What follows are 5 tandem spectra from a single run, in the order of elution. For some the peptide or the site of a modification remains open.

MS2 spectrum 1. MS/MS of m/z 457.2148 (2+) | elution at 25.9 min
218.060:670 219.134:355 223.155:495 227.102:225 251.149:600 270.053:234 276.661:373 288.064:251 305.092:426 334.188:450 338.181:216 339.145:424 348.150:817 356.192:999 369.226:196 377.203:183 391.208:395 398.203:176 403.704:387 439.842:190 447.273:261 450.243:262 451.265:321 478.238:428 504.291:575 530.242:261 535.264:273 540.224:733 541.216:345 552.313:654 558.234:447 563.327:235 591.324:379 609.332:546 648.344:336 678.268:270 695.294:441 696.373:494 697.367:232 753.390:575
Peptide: C(+57.02)GSGPVHIS
Est. probability: 99%
Monoisotopic mass: 912.4124 Da
Error: +2.9 ppm
Measured neutral mass: 912.415 Da
Residues the ladder does not order: P5-V6, I8-S9
Fragment annotation:
218.060,b2
219.134,y2
223.155,internal HI-CO
251.149,internal HI
276.661,y5^2+
305.092,b3
334.188,internal PVH
338.181,y3-H2O
339.145,b7-H2O^2+
348.150,b7^2+
356.192,y3
391.208,internal GPVH
447.273,internal PVHI
530.242,a6
540.224,b6-H2O
552.313,y5
558.234,b6
591.324,y6-H2O
609.332,y6
695.294,b7
696.373,y7
753.390,y8

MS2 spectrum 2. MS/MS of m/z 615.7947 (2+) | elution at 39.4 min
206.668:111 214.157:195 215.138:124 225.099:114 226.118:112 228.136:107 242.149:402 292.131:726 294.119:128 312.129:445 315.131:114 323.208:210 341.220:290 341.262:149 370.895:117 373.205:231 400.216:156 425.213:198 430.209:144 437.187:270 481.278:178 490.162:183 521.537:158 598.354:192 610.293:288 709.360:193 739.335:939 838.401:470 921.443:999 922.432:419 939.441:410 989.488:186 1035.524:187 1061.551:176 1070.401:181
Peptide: SSHLGQEVTLC(+57.02)
Est. probability: 99%
Monoisotopic mass: 1229.5710 Da
Error: +3.1 ppm
Measured neutral mass: 1229.575 Da
Residues the ladder does not order: S1-H3, G5-Q6, L10-C11
Fragment annotation:
215.138,internal TL
225.099,internal SH
292.131,y2
294.119,b3-H2O
312.129,b3
315.131,internal GQE
425.213,b4
610.293,b6
739.335,b7
838.401,b8
921.443,b9-H2O
939.441,b9

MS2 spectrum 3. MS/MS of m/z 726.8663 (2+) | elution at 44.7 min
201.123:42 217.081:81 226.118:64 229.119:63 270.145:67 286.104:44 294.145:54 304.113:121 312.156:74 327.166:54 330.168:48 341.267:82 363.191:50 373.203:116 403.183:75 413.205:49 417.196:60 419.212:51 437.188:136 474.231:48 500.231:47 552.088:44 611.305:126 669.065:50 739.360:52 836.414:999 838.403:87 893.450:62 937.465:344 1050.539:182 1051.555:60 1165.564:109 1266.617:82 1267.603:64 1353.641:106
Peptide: VSTDLTPQTFSEK
Est. probability: 99%
Monoisotopic mass: 1451.7144 Da
Error: +2.5 ppm
Measured neutral mass: 1451.718 Da
Residues the ladder does not order: T9-F10, S11-K13
Fragment annotation:
201.123,internal DL-CO
217.081,internal TD
226.118,internal PQ
229.119,internal DL
270.145,b3-H2O
286.104,internal STD-H2O
304.113,internal STD
312.156,internal TDL-H2O
327.166,internal TPQ
330.168,internal TDL
363.191,y3
403.183,b4
417.196,internal STDL
474.231,internal PQTF
611.305,y5
739.360,y6
836.414,y7
937.465,y8
1050.539,y9
1165.564,y10
1266.617,y11
1353.641,y12

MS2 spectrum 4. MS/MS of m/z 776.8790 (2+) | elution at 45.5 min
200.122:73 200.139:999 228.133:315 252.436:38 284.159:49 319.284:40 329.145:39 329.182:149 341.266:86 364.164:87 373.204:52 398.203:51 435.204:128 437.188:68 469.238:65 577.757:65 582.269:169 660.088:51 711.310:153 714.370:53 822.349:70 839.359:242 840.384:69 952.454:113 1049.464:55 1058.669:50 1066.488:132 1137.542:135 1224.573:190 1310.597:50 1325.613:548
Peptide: (+57.02)-AVTSANIQEFAGC(+57.02)K
Est. probability: 70%
Measured neutral mass: 1551.743 Da
Fragment annotation:
200.139,a2
228.133,b2
329.182,b3
364.164,y3
398.203,b4-H2O
435.204,y4
469.238,b5-H2O
582.269,y5
711.310,y6
714.370,b7
822.349,y7-NH3
839.359,y7
952.454,y8
1049.464,y9-NH3
1066.488,y9
1137.542,y10
1224.573,y11
1325.613,y12

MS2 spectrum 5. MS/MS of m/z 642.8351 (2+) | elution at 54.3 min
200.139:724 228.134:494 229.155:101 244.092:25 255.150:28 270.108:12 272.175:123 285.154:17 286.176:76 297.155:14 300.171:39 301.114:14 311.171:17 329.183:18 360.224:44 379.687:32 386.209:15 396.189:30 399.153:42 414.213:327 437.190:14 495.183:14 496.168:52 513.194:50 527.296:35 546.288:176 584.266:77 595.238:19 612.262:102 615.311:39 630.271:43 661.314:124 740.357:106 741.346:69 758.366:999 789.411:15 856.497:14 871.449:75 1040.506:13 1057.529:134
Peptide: (+57.02)-GIWIPDGENVK
Est. probability: 75%
Measured neutral mass: 1283.656 Da
Fragment annotation:
200.139,a2
228.134,b2
229.155,y2-NH3
244.092,internal EN
270.108,internal PDG
272.175,internal IW-CO
300.171,internal IW
301.114,internal GEN
360.224,y3
379.687,y7^2+
399.153,internal PDGE
414.213,b3
513.194,internal PDGEN
527.296,b4
546.288,y5
612.262,internal PDGENV
661.314,y6
740.357,y7-H2O
741.346,y7-NH3
758.366,y7
871.449,y8
1040.506,y9-NH3
1057.529,y9

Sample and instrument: The sample is from Homo sapiens. Sample details: strain: HEK293T; material: cells; genotype: HER2 and HA-CB2R overexpression. Cleaved with trypsin. Spectra from Q Exactive, fragmentation method HCD.